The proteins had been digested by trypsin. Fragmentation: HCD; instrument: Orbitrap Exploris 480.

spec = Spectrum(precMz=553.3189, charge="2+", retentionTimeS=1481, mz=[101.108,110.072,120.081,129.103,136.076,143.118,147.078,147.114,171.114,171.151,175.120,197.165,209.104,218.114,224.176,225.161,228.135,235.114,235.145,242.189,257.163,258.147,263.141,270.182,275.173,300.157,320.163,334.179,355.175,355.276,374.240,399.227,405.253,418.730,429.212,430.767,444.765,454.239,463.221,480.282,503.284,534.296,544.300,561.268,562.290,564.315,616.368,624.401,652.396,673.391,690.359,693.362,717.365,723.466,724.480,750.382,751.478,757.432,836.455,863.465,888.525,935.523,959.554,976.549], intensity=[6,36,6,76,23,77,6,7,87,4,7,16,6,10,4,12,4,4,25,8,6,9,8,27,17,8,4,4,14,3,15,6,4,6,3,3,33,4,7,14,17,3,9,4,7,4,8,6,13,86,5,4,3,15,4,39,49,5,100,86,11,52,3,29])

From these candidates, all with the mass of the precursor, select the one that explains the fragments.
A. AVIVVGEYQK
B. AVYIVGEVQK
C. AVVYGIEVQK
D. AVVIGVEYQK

AVVYGIEVQK (C). Matched b and y fragment ions: 4 for A, 7 for B, 11 for C and 7 for D.

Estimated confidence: almost certain
Peak labels: immonium K (101.108) | y1-H2O (129.103) | immonium Y (136.076) | a2 (143.118) | y1 (147.114) | b2 (171.114) | int. VQ (228.135) | int. VY-CO (235.145) | a3 (242.189) | y2-H2O (257.163) | y2-NH3 (258.147) | int. VY (263.141) | b3 (270.182) | y2 (275.173) | int. GIE (300.157) | int. VYG (320.163) | int. YGI (334.179) | y3 (374.240) | int. GIEV (399.227) | y7^2 (418.730) | int. YGIE (463.221) | y4 (503.284) | y5 (616.368) | y6 (673.391) | y7 (836.455) | y8 (935.523)